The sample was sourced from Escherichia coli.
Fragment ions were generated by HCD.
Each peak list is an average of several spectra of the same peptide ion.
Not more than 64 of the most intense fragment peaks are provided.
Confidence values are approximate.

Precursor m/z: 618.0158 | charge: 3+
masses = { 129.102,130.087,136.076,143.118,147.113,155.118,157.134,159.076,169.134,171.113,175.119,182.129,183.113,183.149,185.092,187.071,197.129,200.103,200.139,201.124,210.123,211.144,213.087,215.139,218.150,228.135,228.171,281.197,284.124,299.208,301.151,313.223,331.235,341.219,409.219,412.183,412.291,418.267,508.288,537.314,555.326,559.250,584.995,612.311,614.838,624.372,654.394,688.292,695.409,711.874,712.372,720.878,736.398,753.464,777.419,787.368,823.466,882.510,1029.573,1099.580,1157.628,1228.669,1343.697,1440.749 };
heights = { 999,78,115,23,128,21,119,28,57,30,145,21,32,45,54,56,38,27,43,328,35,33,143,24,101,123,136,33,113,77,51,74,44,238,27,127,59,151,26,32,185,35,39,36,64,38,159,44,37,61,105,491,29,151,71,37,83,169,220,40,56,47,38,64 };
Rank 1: VKALPDAQFEVVHSLAK
P(correct): 99%
Monoisotopic mass: 1851.0254 Da
Explained intensity: 80%
Organism: Escherichia coli
Interpreted peaks: 129.102 -> y1-H2O; 130.087 -> y1-NH3; 147.113 -> y1; 159.076 -> int. DA-CO; 185.092 -> int. PD-CO; 187.071 -> int. DA; 200.103 -> int. AQ; 200.139 -> y2-H2O; 201.124 -> y2-NH3; 211.144 -> b2-NH3; 213.087 -> int. PD; 218.150 -> y2; 228.171 -> b2; 281.197 -> b3-H2O; 284.124 -> int. PDA; 299.208 -> b3; 313.223 -> y3-H2O; 331.235 -> y3; 409.219 -> int. HSLA; 412.183 -> int. PDAQ; 412.291 -> b4; 418.267 -> y4; 537.314 -> y5-H2O; 555.326 -> y5; 559.250 -> int. PDAQF; 584.995 -> y16(3+); 614.838 -> y11(2+); 624.372 -> b6; 654.394 -> y6; 688.292 -> int. PDAQFE; 695.409 -> b7; 711.874 -> y13-H2O(2+); 712.372 -> y13-NH3(2+); 720.878 -> y13(2+); 753.464 -> y7; 777.419 -> y14(2+); 823.466 -> b8; 882.510 -> y8; 1029.573 -> y9; 1099.580 -> b10; 1157.628 -> y10; 1228.669 -> y11; 1343.697 -> y12; 1440.749 -> y13